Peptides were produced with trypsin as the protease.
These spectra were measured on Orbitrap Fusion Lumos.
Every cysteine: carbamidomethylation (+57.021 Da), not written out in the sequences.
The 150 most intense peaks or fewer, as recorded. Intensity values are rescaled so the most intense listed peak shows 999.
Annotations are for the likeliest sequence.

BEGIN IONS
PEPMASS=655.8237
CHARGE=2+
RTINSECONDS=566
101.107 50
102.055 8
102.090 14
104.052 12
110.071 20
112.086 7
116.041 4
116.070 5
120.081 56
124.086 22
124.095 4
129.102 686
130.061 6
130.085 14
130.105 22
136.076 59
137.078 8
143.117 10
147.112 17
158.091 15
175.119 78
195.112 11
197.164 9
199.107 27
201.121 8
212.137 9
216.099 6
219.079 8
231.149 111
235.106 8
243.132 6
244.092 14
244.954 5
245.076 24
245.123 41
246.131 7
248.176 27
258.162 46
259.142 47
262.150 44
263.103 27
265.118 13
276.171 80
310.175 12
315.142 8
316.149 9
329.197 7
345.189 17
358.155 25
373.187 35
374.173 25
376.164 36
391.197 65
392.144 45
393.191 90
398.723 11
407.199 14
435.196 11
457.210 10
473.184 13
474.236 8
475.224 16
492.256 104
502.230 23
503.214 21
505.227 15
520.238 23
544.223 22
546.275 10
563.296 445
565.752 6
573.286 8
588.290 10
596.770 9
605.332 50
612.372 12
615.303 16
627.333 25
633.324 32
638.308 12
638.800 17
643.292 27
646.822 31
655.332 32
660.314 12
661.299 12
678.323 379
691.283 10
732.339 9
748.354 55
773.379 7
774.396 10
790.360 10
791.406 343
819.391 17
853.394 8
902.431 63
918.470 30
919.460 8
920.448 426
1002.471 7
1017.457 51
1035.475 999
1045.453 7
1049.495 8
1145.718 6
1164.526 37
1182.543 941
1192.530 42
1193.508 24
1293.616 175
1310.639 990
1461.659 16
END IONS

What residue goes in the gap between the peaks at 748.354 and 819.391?
The peaks are 71.037 apart, matching alanine (A) with residue mass 71.037.

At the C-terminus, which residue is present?
R = arginine.

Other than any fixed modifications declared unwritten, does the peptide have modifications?
The answer is no.

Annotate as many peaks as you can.
1035.475 -> y9, 1310.639 -> p, 1182.543 -> y10, 563.296 -> y5, 920.448 -> y8, 678.323 -> y6, 791.406 -> y7, 492.256 -> y4, 393.191 -> y3, 276.171 -> b2, 175.119 -> y1, 391.197 -> b3, 902.431 -> y8-H2O, 120.081 -> Imm-F, 748.354 -> b6, 1017.457 -> y9-H2O, 101.107 -> a1, 605.332 -> a5, 259.142 -> b2-NH3, 258.162 -> b2-H2O, 392.144 -> internal FDE, 262.150 -> y2, 245.123 -> y2-NH3, 1164.526 -> y10-H2O, 376.164 -> y3-NH3, 373.187 -> b3-H2O, 633.324 -> b5, 646.822 -> p-H2O^2, 263.103 -> internal FD, 248.176 -> a2, 374.173 -> b3-NH3, 245.076 -> internal DE, 520.238 -> b4, 502.230 -> b4-H2O, 503.214 -> b4-NH3, 819.391 -> b7, 158.091 -> y1-NH3, 505.227 -> internal FDEL, 473.184 -> internal DELD, 104.052 -> Imm-M, 661.299 -> y6-NH3, 660.314 -> y6-H2O, 546.275 -> y5-NH3, 235.106 -> internal FD-CO, 102.055 -> Imm-E, 219.079 -> internal MS, 1049.495 -> b9, 112.086 -> Imm-R-NH3, 243.132 -> internal EL

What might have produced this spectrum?
KFDELDAVMSR
Conf.: almost certain

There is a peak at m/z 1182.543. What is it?
m/z 1182.543 represents y10, namely the last 10 residues (FDELDAVMSR), charge 1+.

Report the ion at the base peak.
That's y9 at m/z 1035.475, in other words the last 9 residues (DELDAVMSR), charge 1+.